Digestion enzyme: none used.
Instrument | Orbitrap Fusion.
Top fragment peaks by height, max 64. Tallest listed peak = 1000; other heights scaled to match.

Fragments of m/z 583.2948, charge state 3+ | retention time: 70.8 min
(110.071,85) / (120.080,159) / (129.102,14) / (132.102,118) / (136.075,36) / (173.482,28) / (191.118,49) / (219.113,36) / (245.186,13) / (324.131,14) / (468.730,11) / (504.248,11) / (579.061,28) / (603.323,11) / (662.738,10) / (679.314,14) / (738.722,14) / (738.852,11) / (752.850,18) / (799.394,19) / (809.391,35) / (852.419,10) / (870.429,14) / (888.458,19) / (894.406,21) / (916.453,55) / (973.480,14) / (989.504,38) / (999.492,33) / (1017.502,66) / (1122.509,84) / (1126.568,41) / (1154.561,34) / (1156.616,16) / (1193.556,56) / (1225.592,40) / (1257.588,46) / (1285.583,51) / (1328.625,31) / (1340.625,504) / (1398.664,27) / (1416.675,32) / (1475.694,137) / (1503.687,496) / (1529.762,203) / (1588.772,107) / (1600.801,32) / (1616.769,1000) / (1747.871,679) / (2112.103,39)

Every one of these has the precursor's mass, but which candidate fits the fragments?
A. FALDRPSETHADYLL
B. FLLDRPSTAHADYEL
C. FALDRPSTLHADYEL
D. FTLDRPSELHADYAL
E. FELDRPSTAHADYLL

FALDRPSETHADYLL, listed as A.

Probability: 99%
Peak labels: 1616.769 is b14, 1747.871 is p, 1340.625 is b12, 1503.687 is b13, 1529.762 is y13, 120.080 is imm F, 1475.694 is a13, 132.102 is y1, 1588.772 is a14, 110.071 is imm H, 1017.502 is b9, 916.453 is b8, 191.118 is a2, 1126.568 is a10, 1225.592 is b11, 989.504 is a9, 136.075 is imm Y, 219.113 is b2, 1154.561 is b10, 999.492 is b9-H2O, 1600.801 is y14, 1416.675 is y12, 1398.664 is y12-H2O, 888.458 is a8, 324.131 is internal-HAD, 245.186 is y2, 603.323 is b5